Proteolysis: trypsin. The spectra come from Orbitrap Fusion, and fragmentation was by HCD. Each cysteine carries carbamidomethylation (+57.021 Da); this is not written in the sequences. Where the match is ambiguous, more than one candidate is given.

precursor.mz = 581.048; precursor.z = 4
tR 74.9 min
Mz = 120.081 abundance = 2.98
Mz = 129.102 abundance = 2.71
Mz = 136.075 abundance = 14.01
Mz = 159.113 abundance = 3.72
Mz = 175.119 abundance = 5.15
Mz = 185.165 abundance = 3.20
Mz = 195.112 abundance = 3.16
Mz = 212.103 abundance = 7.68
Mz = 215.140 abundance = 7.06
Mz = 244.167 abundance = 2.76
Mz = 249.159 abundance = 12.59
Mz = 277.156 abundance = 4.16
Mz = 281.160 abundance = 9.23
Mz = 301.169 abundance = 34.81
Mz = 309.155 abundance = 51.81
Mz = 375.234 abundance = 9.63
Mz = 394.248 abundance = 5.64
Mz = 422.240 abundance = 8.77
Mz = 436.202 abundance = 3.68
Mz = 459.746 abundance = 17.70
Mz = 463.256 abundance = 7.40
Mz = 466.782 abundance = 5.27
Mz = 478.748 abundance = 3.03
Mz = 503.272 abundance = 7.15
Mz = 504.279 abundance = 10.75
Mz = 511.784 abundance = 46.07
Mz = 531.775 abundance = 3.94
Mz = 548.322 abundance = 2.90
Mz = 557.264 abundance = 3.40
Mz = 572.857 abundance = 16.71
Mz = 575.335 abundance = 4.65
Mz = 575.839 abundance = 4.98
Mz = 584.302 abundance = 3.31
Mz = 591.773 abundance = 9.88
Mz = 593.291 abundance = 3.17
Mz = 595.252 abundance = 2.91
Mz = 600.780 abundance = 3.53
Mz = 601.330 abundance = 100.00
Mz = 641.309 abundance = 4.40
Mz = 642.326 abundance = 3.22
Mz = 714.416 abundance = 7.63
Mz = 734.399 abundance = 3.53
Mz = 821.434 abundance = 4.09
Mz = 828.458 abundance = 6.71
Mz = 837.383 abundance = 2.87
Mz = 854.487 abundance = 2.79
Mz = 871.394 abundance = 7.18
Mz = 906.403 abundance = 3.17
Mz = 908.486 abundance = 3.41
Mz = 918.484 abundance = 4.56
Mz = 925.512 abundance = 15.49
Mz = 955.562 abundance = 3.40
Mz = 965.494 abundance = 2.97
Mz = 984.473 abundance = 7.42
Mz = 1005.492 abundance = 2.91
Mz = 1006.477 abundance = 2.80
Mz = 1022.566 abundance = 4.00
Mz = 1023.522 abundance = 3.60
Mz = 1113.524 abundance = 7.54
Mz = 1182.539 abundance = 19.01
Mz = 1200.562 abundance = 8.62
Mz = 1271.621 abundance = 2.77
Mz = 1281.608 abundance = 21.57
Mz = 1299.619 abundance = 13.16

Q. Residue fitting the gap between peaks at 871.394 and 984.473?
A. That is a gap of 113.079, so it matches leucine or isoleucine (L/I) (residue mass 113.084).

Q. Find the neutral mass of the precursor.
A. 2320.163 Da. Working: subtract the proton mass 1.00728 from the m/z, then multiply by 4.

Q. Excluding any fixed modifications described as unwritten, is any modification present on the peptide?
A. No, there is none to report.

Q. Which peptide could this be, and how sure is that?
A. {"LYLDHNDLESVPPNLPESLR": "confident, 99%"}

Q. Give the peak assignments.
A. 175.119 y1 +R | 375.234 y3 +SL | 504.279 y4 +E | 601.330 y5 +P | 301.169 y5^2 | 714.416 y6 +L | 828.458 y7 +N | 925.512 y8 +P | 463.256 y8^2 | 1022.566 y9 +P | 511.784 y9^2 | 277.156 b2 +LY | 642.326 b5 +LDH | 871.394 b7 +ND | 436.202 b7^2 | 984.473 b8 +L | 1113.524 b9 +E | 557.264 b9^2 | 1200.562 b10 +S | 600.780 b10^2 | 1299.619 b11 +V | 584.302 y5-NH3 | 908.486 y8-NH3 | 503.272 y9-NH3^2 | 1182.539 b10-H2O | 591.773 b10-H2O^2 | 1281.608 b11-H2O | 641.309 b11-H2O^2 | 249.159 a2 | 1271.621 a11 | 195.112 internal-PP | 212.103 internal-PN | 309.155 internal-PPN | 422.240 internal-PPNL | 136.075 Y immonium

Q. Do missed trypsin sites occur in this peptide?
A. There are none.

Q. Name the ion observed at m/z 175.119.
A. m/z 175.119 = y1; the last residue (R), charge 1+.

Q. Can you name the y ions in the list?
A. y1, y3, y4, y5, y6, y7, y8 and y9.